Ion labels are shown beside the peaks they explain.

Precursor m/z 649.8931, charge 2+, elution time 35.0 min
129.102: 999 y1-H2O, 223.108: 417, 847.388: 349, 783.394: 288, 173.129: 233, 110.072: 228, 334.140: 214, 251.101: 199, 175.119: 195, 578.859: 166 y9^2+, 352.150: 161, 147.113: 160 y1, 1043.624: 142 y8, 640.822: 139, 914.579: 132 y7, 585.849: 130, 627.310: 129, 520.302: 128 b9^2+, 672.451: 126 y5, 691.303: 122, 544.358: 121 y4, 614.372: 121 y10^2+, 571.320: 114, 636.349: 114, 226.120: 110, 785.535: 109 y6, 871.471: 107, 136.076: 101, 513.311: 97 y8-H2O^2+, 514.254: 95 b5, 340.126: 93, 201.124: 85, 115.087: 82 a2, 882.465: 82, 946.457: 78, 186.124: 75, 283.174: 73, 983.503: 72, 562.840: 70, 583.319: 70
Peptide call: AAIEEIKQRLK, probability 99%
Modified residues: none; Chemical formula: C57H103N17O17; Theoretical neutral mass: 1297.7718 Da; Error: -0.1 ppm; Bond coverage: 9 of 10; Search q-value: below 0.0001; Taxon: Mus musculus; Stretches of unproven order: Q8-R9

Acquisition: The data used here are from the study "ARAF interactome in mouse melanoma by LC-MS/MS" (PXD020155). The sample under study is from Mus musculus. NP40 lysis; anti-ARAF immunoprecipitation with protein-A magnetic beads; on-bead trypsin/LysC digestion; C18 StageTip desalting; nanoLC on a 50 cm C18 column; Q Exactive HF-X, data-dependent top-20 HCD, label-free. Conditions of this sample: strain: NRAS-mutated mouse melanoma cells; material: cultured melanoma cells; medium: HAM F-12 with 10% fetal bovine serum; extract: anti-ARAF immunoprecipitation, on-bead tryptic digest. Protease for the digest: trypsin. The spectra come from Q Exactive HF-X, and fragmentation was by HCD.